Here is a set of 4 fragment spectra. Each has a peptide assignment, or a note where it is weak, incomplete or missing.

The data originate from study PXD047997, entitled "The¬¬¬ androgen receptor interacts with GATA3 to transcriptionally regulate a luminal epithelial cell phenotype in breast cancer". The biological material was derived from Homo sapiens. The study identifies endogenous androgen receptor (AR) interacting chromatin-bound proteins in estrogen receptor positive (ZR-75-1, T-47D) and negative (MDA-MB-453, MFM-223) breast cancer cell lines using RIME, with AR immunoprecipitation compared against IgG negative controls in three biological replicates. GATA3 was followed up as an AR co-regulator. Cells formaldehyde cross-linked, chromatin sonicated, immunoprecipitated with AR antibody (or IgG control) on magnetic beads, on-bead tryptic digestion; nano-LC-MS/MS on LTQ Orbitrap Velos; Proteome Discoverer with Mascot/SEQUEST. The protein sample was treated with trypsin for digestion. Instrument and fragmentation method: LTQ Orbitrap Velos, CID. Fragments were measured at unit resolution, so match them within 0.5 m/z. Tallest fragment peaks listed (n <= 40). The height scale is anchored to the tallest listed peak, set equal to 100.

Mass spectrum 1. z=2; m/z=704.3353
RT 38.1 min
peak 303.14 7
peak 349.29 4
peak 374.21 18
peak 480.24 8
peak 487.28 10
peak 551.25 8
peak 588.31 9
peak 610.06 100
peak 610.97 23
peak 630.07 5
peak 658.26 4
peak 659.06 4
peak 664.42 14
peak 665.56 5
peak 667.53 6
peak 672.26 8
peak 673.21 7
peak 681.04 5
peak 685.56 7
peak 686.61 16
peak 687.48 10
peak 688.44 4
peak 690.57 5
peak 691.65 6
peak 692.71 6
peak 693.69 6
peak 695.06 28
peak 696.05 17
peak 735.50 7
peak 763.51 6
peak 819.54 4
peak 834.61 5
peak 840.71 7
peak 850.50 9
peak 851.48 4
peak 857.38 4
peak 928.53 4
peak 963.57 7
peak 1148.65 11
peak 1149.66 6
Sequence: MQGQEAVLAMSSR (strong)
Modifications: none
Precursor error: -6.1 ppm
Ion assignments:
peak 303.14 7 "unassigned"
peak 349.29 4 "y(3)+"
peak 374.21 18 "unassigned"
peak 480.24 8 "y(4)+"
peak 487.28 10 "unassigned"
peak 551.25 8 "y(5)+"
peak 588.31 9 "unassigned"
peak 610.06 100 "unassigned"
peak 610.97 23 "unassigned"
peak 630.07 5 "unassigned"
peak 658.26 4 "unassigned"
peak 659.06 4 "unassigned"
peak 664.42 14 "y(6)+"
peak 665.56 5 "y(6)+ isotope"
peak 667.53 6 "unassigned"
peak 672.26 8 "unassigned"
peak 673.21 7 "unassigned"
peak 681.04 5 "unassigned"
peak 685.56 7 "unassigned"
peak 686.61 16 "unassigned"
peak 687.48 10 "unassigned"
peak 688.44 4 "unassigned"
peak 690.57 5 "unassigned"
peak 691.65 6 "unassigned"
peak 692.71 6 "unassigned"
peak 693.69 6 "unassigned"
peak 695.06 28 "unassigned"
peak 696.05 17 "unassigned"
peak 735.50 7 "unassigned"
peak 763.51 6 "y(7)+"
peak 819.54 4 "unassigned"
peak 834.61 5 "y(8)+"
peak 840.71 7 "unassigned"
peak 850.50 9 "unassigned"
peak 851.48 4 "unassigned"
peak 857.38 4 "b(8)+"
peak 928.53 4 "b(9)+"
peak 963.57 7 "y(9)+"
peak 1148.65 11 "y(11)+"
peak 1149.66 6 "y(11)+ isotope"

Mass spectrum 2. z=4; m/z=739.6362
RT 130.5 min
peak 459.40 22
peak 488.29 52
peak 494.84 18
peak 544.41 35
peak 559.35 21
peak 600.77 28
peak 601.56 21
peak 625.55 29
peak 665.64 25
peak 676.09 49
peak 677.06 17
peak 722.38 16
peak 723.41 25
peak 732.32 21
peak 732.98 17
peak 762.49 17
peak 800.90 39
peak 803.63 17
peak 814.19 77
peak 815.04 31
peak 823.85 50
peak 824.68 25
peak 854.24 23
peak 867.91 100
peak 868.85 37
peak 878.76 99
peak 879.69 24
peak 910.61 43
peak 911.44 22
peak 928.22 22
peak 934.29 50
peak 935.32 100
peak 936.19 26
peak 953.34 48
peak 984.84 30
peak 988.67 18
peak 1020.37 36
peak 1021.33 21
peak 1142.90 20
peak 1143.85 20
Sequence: VGAGAPVYMAAVLEYLTAEILELAGNAAR + a sodium ion in place of a proton (+21.982 Da) (site open) (weak)
Ion assignments:
peak 459.40 22 "unassigned"
peak 488.29 52 "y(5)+"
peak 494.84 18 "unassigned"
peak 544.41 35 "unassigned"
peak 559.35 21 "y(6)+"
peak 600.77 28 "unassigned"
peak 601.56 21 "unassigned"
peak 625.55 29 "y(12)++"
peak 665.64 25 "b(14)++"
peak 676.09 49 "y(13)++"
peak 677.06 17 "unassigned"
peak 722.38 16 "unassigned"
peak 723.41 25 "unassigned"
peak 732.32 21 "y(14)++"
peak 732.98 17 "unassigned"
peak 762.49 17 "unassigned"
peak 800.90 39 "unassigned"
peak 803.63 17 "b(16)++"
peak 814.19 77 "y(15)++"
peak 815.04 31 "unassigned"
peak 823.85 50 "unassigned"
peak 824.68 25 "unassigned"
peak 854.24 23 "b(17)++"
peak 867.91 100 "unassigned"
peak 868.85 37 "unassigned"
peak 878.76 99 "y(16)++"
peak 879.69 24 "unassigned"
peak 910.61 43 "unassigned"
peak 911.44 22 "unassigned"
peak 928.22 22 "unassigned"
peak 934.29 50 "unassigned"
peak 935.32 100 "y(17)++"
peak 936.19 26 "unassigned"
peak 953.34 48 "unassigned"
peak 984.84 30 "y(18)++"
peak 988.67 18 "b(11)+"
peak 1020.37 36 "y(19)++"
peak 1021.33 21 "unassigned"
peak 1142.90 20 "b(22)++"
peak 1143.85 20 "unassigned"

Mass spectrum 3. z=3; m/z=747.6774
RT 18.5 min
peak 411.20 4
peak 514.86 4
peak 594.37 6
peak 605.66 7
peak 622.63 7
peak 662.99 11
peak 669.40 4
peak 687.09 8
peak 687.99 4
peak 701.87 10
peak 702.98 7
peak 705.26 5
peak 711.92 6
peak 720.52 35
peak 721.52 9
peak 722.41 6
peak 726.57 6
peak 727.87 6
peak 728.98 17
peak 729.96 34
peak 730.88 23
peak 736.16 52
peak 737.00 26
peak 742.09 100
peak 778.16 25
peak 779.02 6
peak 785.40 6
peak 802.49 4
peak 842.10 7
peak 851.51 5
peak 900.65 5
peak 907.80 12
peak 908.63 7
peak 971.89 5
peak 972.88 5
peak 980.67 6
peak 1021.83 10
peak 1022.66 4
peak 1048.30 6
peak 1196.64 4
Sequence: QAVEMKN(deam)DKSEEEQSSSSVK (strong)
Modifications: deamidation on N7
Precursor error: -0.5 ppm
Ion assignments:
peak 411.20 4 "b(4)-NH3+"
peak 514.86 4 "unassigned"
peak 594.37 6 "y(6)+"
peak 605.66 7 "unassigned"
peak 622.63 7 "unassigned"
peak 662.99 11 "y(12)++"
peak 669.40 4 "b(6)-H2O+"
peak 687.09 8 "unassigned"
peak 687.99 4 "unassigned"
peak 701.87 10 "unassigned"
peak 702.98 7 "unassigned"
peak 705.26 5 "unassigned"
peak 711.92 6 "unassigned"
peak 720.52 35 "y(13)++"
peak 721.52 9 "unassigned"
peak 722.41 6 "unassigned"
peak 726.57 6 "unassigned"
peak 727.87 6 "unassigned"
peak 728.98 17 "unassigned"
peak 729.96 34 "unassigned"
peak 730.88 23 "unassigned"
peak 736.16 52 "unassigned"
peak 737.00 26 "unassigned"
peak 742.09 100 "p-H2O+++"
peak 778.16 25 "y(14)++"
peak 779.02 6 "unassigned"
peak 785.40 6 "b(7)-NH3+"
peak 802.49 4 "b(7)+"
peak 842.10 7 "y(15)++"
peak 851.51 5 "y(8)+"
peak 900.65 5 "unassigned"
peak 907.80 12 "y(16)++"
peak 908.63 7 "unassigned"
peak 971.89 5 "y(17)++"
peak 972.88 5 "unassigned"
peak 980.67 6 "y(9)+"
peak 1021.83 10 "y(18)++"
peak 1022.66 4 "unassigned"
peak 1048.30 6 "unassigned"
peak 1196.64 4 "y(11)+"

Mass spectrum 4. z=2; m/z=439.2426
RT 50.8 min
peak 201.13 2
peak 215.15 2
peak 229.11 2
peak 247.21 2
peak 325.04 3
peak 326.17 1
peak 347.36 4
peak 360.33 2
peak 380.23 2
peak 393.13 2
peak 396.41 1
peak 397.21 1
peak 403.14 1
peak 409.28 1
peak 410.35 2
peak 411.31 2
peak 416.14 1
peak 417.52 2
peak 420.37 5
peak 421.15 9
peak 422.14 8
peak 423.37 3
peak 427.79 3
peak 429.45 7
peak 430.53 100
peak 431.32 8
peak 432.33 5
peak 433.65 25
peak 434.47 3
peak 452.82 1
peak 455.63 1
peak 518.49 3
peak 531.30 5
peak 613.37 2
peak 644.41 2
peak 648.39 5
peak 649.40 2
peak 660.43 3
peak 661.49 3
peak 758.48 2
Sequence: VFIGNLNT (moderate)
Ion assignments:
peak 201.13 2 "unassigned"
peak 215.15 2 "unassigned"
peak 229.11 2 "unassigned"
peak 247.21 2 "unassigned"
peak 325.04 3 "unassigned"
peak 326.17 1 "unassigned"
peak 347.36 4 "y(3)+"
peak 360.33 2 "unassigned"
peak 380.23 2 "unassigned"
peak 393.13 2 "unassigned"
peak 396.41 1 "unassigned"
peak 397.21 1 "unassigned"
peak 403.14 1 "unassigned"
peak 409.28 1 "unassigned"
peak 410.35 2 "unassigned"
peak 411.31 2 "unassigned"
peak 416.14 1 "unassigned"
peak 417.52 2 "b(4)+"
peak 420.37 5 "unassigned"
peak 421.15 9 "unassigned"
peak 422.14 8 "unassigned"
peak 423.37 3 "unassigned"
peak 427.79 3 "unassigned"
peak 429.45 7 "unassigned"
peak 430.53 100 "p-H2O++"
peak 431.32 8 "unassigned"
peak 432.33 5 "unassigned"
peak 433.65 25 "unassigned"
peak 434.47 3 "unassigned"
peak 452.82 1 "unassigned"
peak 455.63 1 "unassigned"
peak 518.49 3 "y(5)+"
peak 531.30 5 "b(5)+"
peak 613.37 2 "unassigned"
peak 644.41 2 "b(6)+"
peak 648.39 5 "unassigned"
peak 649.40 2 "unassigned"
peak 660.43 3 "unassigned"
peak 661.49 3 "unassigned"
peak 758.48 2 "b(7)+"